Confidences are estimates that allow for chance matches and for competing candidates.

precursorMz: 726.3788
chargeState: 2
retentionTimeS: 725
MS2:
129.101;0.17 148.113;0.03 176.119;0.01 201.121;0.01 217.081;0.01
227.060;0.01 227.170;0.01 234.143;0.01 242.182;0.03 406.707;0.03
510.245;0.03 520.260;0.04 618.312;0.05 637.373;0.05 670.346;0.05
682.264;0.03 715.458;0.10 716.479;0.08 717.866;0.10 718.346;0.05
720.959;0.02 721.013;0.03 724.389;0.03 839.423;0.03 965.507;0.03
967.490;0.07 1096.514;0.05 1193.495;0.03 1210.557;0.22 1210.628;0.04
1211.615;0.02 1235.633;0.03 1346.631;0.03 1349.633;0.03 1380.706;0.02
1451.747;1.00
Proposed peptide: IKNEQDSTLTFR [99%]
PTMs: none
Chemical formula: C62H102N18O22
Intensity explained: 22%
Backbone bonds with an ion: 6 of 11
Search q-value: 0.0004
Peak identities:
  242.18 b2
  637.37 y5
  717.87 parent-NH3++
  724.39 y6
  839.42 y7
  967.49 y8
  1096.51 y9
  1210.56 y10

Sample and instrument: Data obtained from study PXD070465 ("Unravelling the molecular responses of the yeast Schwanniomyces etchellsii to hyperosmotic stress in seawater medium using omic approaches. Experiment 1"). Experimental condition: organism: Schwanniomyces etchellsii; strain: CECT 11406; material: yeast cells. Enzyme used for proteolysis: trypsin. What were the spectra measured on? TripleTOF 6600+.